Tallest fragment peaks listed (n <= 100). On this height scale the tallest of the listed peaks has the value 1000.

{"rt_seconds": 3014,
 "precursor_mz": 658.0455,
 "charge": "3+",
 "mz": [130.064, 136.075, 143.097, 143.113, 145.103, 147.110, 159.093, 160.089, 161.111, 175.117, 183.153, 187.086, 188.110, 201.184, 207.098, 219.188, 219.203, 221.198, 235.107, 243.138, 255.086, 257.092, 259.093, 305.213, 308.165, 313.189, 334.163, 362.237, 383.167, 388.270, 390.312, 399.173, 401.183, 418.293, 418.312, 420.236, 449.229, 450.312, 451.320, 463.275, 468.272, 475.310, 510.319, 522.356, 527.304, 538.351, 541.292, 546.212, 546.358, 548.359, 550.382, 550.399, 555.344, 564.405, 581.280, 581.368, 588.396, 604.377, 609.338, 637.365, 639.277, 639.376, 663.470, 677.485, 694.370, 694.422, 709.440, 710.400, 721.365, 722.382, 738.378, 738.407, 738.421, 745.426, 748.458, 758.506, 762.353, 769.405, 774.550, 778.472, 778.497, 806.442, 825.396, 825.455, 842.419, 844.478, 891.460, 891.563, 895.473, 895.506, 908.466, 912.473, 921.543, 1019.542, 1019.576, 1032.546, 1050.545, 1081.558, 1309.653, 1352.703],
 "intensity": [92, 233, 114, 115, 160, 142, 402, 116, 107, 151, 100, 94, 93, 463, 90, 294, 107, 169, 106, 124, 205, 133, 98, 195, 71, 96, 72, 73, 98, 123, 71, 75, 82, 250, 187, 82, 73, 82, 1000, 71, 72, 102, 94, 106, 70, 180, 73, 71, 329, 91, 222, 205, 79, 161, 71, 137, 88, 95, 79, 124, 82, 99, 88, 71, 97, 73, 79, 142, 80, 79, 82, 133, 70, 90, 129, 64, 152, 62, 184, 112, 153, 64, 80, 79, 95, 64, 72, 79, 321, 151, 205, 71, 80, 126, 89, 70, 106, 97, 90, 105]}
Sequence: [iTRAQ8plex]-LYEANWLDLVK[iTRAQ8plex], high, 99%
Modified residues: an iTRAQ 8-plex tag on the N-terminus and an iTRAQ 8-plex tag on K11; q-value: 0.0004; Precursor neutral mass: 1971.115 Da; Order taken from the database: A4-N5
Fragment ions:
451.320,y1
550.382,y2
663.470,y3
778.497,y4
418.293,b1
581.368,b2
710.400,b3
895.473,b5
1081.558,b6
1309.653,b8
769.405,y10-NH3^2+
136.075,Y immonium
159.093,W immonium
305.213,whole tag

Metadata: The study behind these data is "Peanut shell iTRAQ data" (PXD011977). The sample was obtained from Arachis hypogaea. Experimental condition: run type: fraction series; material: shell; extract: high-pH reversed-phase peptide fraction; itraq channels: mixed treatment conditions. Proteins were cut into peptides with trypsin. Instrument for these spectra: TripleTOF 5600.